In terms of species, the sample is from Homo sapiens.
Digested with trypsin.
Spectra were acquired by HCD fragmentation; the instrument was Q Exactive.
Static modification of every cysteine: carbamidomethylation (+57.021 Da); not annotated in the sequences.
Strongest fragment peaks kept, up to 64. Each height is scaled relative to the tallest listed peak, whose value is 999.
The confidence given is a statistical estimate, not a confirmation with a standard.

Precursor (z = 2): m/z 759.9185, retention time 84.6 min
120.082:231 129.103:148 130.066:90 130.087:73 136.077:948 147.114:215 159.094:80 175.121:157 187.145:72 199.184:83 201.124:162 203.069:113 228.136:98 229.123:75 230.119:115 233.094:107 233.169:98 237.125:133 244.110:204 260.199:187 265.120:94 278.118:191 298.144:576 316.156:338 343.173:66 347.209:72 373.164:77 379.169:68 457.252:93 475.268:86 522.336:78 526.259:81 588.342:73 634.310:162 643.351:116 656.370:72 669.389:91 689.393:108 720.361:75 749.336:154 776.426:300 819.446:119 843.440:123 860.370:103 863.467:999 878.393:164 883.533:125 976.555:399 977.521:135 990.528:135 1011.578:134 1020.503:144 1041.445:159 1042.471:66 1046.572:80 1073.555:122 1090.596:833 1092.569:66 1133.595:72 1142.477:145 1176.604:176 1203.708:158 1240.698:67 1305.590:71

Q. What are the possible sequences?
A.
1. DSLLNLSSTLQATR, 99%

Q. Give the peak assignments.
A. y8 863.467 | y10 1090.596 | b3-H2O 298.144 | y9 976.555 | b3 316.156 | y7 776.426 | internal SL 201.124 | y1 175.121 | y10-NH3 1073.555 | b2 203.069 | y6 689.393 | internal LN 228.136 | y4-H2O 457.252 | y4 475.268 | b5-NH3 526.259 | y3 347.209 | b6 656.370

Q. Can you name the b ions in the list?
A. b2, b3 and b6.

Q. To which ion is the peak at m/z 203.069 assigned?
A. m/z 203.069 is assigned as b2, that is, the first 2 residues (DS), charge 1+.

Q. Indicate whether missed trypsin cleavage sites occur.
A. Zero missed sites.